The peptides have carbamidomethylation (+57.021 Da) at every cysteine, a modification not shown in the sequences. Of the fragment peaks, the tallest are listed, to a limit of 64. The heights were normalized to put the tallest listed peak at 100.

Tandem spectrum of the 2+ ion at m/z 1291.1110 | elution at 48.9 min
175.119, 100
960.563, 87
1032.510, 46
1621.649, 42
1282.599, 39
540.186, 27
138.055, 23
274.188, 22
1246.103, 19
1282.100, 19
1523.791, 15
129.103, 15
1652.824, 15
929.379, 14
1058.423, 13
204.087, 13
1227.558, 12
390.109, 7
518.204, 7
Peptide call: KNCDLFEEVGEYDFQNALIVR plus a sodium ion in place of a proton (+21.982 Da), site not determined (tentative, 40%); or none of these (tentative, 60%)
Measured neutral mass: 2580.207 Da
Identified fragments: y1+ at 175.12; y2+ at 274.19; y8+ at 960.56; y13+ at 1523.79; y14+ at 1652.82; b4+ at 540.19; b7+ at 929.38; b8+ at 1058.42; b13+ at 1621.65; precursor-H2O++ at 1282.10; precursor-NH3++ at 1282.60

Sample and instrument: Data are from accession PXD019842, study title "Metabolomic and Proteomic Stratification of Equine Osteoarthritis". The material is from Equus caballus. The sample: material: synovial fluid; extract: native (no depletion). Cleaved with trypsin. The spectra were recorded on Q Exactive.